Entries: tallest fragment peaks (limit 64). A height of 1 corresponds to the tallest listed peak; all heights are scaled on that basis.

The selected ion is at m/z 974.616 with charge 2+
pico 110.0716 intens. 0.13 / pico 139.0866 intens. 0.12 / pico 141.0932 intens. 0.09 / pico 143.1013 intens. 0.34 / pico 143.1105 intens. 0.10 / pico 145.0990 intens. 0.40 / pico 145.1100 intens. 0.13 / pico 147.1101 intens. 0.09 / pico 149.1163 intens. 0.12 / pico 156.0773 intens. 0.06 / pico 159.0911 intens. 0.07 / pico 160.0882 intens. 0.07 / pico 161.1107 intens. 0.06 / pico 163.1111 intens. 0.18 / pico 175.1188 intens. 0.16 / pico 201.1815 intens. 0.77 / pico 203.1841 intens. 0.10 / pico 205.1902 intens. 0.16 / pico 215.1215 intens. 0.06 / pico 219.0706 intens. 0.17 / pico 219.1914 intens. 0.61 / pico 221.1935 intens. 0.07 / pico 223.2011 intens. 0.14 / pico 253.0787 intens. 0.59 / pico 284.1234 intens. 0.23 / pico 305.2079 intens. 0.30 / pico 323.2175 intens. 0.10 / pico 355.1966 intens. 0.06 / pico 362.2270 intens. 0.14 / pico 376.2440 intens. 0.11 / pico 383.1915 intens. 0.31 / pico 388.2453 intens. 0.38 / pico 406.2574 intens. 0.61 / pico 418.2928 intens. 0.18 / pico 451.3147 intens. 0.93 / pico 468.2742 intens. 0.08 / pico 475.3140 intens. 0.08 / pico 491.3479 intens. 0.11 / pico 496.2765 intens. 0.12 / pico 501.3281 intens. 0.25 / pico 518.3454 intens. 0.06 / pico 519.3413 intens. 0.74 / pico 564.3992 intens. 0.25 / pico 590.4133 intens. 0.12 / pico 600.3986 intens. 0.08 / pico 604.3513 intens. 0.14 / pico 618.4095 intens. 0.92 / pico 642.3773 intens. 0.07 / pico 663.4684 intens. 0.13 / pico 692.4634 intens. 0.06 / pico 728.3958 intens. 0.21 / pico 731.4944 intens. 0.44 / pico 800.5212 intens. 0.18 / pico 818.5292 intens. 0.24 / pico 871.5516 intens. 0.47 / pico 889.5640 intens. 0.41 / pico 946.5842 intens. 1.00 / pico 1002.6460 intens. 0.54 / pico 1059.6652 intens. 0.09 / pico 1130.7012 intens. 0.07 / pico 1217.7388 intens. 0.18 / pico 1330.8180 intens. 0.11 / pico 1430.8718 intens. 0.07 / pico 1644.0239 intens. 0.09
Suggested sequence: [+304.2054]-TIVISAIPGEVIK[+304.2054] (0.99)
Calculated monoisotopic mass: 1947.2230 Da
Explained intensity: 55%
Bonds covered: 10 of 12
From protein: Heat shock protein 40 (C7M84_005222, A0A3G2YPU5)
Measured neutral mass: 1947.217 Da
Marked peaks: 284.1234 is int PGE, 383.1915 is int PGEV, 406.2574 is b1+, 451.3147 is y1+, 491.3479 is a2+, 496.2765 is int PGEVI, 501.3281 is b2-H2O+, 519.3413 is b2+, 564.3992 is y2+, 590.4133 is a3+, 600.3986 is b3-H2O+, 618.4095 is b3+, 663.4684 is y3+, 731.4944 is b4+, 800.5212 is b5-H2O+, 818.5292 is b5+, 871.5516 is b6-H2O+, 889.5640 is b6+, 946.5842 is y6+, 1002.6460 is b7+, 1059.6652 is y7+, 1130.7012 is y8+, 1217.7388 is y9+, 1330.8180 is y10+

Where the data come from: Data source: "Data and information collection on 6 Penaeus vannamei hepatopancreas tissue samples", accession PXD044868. This one is from Penaeus vannamei. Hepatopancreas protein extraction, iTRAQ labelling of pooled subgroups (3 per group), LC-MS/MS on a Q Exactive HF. Recorded for this sample: material: hepatopancreas; treatment: white spot syndrome virus infection; time: 12 h post infection. Enzyme used for proteolysis: trypsin. MS/MS acquired on Q Exactive HF.